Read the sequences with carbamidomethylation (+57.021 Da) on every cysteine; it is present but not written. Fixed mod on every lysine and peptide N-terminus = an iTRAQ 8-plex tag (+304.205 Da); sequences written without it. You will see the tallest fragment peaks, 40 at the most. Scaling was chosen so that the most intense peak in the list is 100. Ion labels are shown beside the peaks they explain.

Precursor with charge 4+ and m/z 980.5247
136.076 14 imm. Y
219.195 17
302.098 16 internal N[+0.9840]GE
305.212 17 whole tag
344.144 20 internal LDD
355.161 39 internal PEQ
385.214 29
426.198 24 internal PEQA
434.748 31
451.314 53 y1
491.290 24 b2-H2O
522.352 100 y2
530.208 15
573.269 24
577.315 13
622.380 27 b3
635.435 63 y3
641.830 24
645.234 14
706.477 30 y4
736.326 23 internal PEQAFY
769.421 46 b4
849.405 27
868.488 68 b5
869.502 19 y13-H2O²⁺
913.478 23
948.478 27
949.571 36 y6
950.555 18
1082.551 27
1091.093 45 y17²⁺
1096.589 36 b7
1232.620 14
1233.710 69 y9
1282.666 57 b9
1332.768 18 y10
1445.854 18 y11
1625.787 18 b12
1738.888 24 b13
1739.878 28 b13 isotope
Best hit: GFLM[+15.9949]VLN[+0.9840]GELDDLPEQAFYLVGNIDQAIAK, probability 98%
Precursor mass error: +2.8 ppm
Cleavages seen: 15 of 29
Species: Phaeodactylum tricornutum
Neutral mass: 3918.070 Da
Order taken from the database: G1-L3, L6-N7, G8-E9, L10-D12, P14-Y19, G22-I24, D25-Q26

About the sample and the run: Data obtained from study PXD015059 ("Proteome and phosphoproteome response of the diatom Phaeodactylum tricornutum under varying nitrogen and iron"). The sample is from Phaeodactylum tricornutum. Experimental condition: material: cells. Digestion was done with trypsin. Mass spectrometer used: LTQ Orbitrap Velos.